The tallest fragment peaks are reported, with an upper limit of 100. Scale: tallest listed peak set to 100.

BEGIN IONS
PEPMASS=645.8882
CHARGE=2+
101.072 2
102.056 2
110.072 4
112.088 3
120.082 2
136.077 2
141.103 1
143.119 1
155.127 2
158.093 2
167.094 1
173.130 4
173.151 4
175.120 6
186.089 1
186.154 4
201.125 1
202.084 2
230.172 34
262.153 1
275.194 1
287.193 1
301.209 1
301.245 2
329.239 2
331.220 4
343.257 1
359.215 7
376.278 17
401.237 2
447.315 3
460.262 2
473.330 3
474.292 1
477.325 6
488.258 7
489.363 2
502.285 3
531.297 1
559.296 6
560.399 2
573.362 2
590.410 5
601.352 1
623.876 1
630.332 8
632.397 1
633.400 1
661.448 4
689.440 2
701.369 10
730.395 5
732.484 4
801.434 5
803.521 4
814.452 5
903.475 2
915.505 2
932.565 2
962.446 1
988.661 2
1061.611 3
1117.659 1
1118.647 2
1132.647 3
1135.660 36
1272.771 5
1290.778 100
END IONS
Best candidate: [TMT6plex]-EQ[Deamidated]AAALTK[TMT6plex] (0.99)
Formula: C51[13C]8H101N11[15N]2O18 | Mass error: +1.7 ppm | Cleavages seen: 7 of 7 | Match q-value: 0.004 | Protein: Serine hydroxymethyltransferase (glyA, Q0K7W0) | Residues: 402-409 | Organism: Cupriavidus necator
Assigned peaks:
376.278: y1
477.325: y2
590.410: y3
661.448: y4
732.484: y5
803.521: y6
932.565: y7
359.215: b1
488.258: b2
559.296: b3
630.332: b4
701.369: b5
814.452: b6
915.505: b7
460.262: a2
531.297: a3
1290.778: precursor
102.056: imm(E)
230.172: cleaved tag

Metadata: Taxon: Cupriavidus necator H16. Recorded for this sample: strain: H16; material: cells. Protease for the digest: trypsin. Instrument used: Q Exactive. Processing: isotope clusters collapsed and converted to charge 1; other peaks left as measured.